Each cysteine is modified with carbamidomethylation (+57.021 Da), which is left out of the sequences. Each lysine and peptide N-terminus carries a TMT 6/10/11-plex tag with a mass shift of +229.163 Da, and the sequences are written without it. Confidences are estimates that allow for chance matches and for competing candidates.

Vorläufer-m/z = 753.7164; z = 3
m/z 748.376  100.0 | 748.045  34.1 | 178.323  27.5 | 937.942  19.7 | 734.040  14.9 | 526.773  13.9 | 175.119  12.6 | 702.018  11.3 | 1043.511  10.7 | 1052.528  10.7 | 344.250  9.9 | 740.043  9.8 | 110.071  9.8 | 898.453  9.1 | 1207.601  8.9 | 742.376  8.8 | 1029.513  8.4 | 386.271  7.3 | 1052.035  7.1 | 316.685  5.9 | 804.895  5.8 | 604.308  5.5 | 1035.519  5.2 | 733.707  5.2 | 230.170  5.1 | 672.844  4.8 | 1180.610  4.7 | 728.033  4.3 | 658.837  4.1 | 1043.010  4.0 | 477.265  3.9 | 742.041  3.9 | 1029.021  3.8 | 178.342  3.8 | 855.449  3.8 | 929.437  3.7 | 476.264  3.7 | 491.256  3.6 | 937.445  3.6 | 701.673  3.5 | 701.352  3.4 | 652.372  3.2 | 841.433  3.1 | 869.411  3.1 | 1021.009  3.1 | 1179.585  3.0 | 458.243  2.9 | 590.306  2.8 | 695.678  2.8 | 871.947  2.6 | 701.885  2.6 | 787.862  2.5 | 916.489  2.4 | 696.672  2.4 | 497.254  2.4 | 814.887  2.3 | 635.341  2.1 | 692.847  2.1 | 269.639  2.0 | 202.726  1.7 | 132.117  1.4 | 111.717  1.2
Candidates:
1. RHEQSGGPEHGPERGPFR, probability 99%
Modified residues: only the fixed ones
Elemental formula: C93[13C]4H148N33[15N]O29
Backbone bonds with an ion: 9 of 17
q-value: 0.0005
Protein: pre-mRNA 3' end processing protein WDR33 (WDR33, Q9C0J8)
Taxon: Homo sapiens
Observed mass: 2258.127 Da
Assigned peaks: 110.071 imm. H, 175.119 y1+, 230.170 tag ion, 316.685 y5++, 386.271 b1+, 458.243 y8++, 476.264 y4+, 491.256 b7++, 526.773 y9++, 604.308 b9++, 635.341 b3-NH3+, 652.372 b3+, 672.844 b10++, 701.352 b11++, 748.045 parent-NH3+++, 841.433 y7-NH3+, 898.453 y8-NH3+, 937.445 y17++, 1035.519 y9-NH3+, 1043.010 b17++, 1052.528 y9+, 1207.601 b9+

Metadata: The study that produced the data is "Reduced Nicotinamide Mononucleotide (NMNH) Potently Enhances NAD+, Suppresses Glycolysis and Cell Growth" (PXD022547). Sample origin: Homo sapiens. Experimental condition: material: cultured cells. The protein sample was treated with trypsin for digestion. Fragment spectra were generated by HCD and measured on Orbitrap Fusion Lumos.